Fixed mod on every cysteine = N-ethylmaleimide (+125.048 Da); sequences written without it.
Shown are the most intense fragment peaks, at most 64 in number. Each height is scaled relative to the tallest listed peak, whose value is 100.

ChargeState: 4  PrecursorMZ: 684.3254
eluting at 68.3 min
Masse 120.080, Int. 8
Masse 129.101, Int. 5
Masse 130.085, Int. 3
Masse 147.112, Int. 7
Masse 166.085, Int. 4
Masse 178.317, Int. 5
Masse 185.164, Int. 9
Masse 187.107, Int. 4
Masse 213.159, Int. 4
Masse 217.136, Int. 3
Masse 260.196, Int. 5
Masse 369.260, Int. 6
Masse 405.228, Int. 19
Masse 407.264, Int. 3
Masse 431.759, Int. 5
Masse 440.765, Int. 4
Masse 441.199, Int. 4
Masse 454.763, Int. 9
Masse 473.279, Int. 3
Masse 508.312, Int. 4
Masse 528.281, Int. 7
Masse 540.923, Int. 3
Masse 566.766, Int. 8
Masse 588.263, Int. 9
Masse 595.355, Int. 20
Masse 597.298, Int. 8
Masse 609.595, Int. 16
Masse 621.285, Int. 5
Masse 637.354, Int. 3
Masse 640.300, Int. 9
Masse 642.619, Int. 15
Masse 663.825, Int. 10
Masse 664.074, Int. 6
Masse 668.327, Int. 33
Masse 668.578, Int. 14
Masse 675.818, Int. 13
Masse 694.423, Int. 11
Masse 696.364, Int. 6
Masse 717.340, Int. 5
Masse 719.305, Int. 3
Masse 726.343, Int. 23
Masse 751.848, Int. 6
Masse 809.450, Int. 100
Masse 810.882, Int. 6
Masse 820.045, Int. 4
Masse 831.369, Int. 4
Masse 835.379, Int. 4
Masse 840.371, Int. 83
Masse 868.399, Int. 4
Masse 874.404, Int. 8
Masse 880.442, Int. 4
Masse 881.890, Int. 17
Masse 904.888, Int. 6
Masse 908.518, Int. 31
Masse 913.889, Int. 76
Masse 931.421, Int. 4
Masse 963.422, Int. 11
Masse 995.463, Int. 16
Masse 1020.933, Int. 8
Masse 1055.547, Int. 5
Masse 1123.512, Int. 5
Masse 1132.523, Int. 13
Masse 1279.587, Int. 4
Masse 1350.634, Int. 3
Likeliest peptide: LVRPEVDVM[+15.9949]CTAFHDNEETFLK (prob. 0.99)
Chemical formula: C120H184N30O39S2; Calculated monoisotopic mass: 2733.2778 Da; Error: -2.0 ppm; Share of listed intensity explained: 86%; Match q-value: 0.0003; Observed mass: 2733.272 Da
Ions assigned:
imm. F: 120.080
y1-H2O: 129.101
y1-NH3: 130.085
y1: 147.112
a2: 185.164
b2: 213.159
y2: 260.196
b3: 369.260
b7 2+: 405.228
y3: 407.264
int PEVD: 441.199
b8 2+: 454.763
y4: 508.312
b9 2+: 528.281
y9 2+: 566.766
b5: 595.355
y14 3+: 609.595
y5: 637.354
y10 2+: 640.300
y15 3+: 642.619
precursor-CH4SO 4+: 668.327
precursor-CH4SO 4+ iso1: 668.578
y11 2+: 675.818
b6: 694.423
y12-H2O 2+: 717.340
y12 2+: 726.343
b7: 809.450
y13-H2O 2+: 831.369
y13 2+: 840.371
y21 3+: 874.404
y7: 880.442
y14-CH4SO 2+: 881.890
y14-H2O 2+: 904.888
b8: 908.518
y14 2+: 913.889
y15-CH4SO 2+: 931.421
y15 2+: 963.422
y8: 995.463
y16 2+: 1020.933
b9: 1055.547
y9: 1132.523
y10: 1279.587
y11: 1350.634

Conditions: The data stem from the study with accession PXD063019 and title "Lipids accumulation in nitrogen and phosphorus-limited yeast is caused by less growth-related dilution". Species listed for the study: Yarrowia lipolytica and Rhodotorula toruloides. Experimental condition: strain: IFO0880; material: cells; method: label-free data-dependent acquisition, Orbitrap Fusion Lumos. Digestion enzyme: trypsin. For these spectra the fragmentation method was HCD.